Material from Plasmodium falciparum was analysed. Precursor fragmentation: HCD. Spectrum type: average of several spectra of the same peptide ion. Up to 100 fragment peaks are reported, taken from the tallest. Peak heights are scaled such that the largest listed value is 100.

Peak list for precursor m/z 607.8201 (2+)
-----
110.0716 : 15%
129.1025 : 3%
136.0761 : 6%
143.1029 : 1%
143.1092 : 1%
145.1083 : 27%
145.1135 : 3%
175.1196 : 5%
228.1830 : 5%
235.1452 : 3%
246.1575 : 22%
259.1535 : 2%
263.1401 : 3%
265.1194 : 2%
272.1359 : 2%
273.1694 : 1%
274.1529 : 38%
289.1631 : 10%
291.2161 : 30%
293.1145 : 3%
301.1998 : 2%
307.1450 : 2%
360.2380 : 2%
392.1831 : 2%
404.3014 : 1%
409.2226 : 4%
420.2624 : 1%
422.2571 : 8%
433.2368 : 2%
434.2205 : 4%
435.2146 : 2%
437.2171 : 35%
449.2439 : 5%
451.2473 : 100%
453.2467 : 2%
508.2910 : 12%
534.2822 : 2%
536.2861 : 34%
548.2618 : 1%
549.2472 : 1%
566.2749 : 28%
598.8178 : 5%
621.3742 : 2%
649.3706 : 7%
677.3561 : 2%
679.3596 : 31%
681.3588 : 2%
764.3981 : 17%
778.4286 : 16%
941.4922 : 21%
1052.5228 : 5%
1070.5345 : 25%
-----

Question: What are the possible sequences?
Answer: [iTRAQ4plex]-EYVIDC[Carbamidomethyl]K[iTRAQ4plex] (0.99)

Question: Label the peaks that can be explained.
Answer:
136.0761,immonium Y
145.1083,tag ion
235.1452,YV-CO internal
246.1575,a1
263.1401,YV internal
274.1529,b1
291.2161,y1
409.2226,a2
433.2368,y2-H2O
434.2205,y2-NH3
437.2171,b2
451.2473,y2
508.2910,a3
536.2861,b3
548.2618,y3-H2O
549.2472,y3-NH3
566.2749,y3
598.8178,precursor-H2O^2
621.3742,a4
649.3706,b4
679.3596,y4
764.3981,b5
778.4286,y5
941.4922,y6

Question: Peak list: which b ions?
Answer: b1, b2, b3, b4 and b5.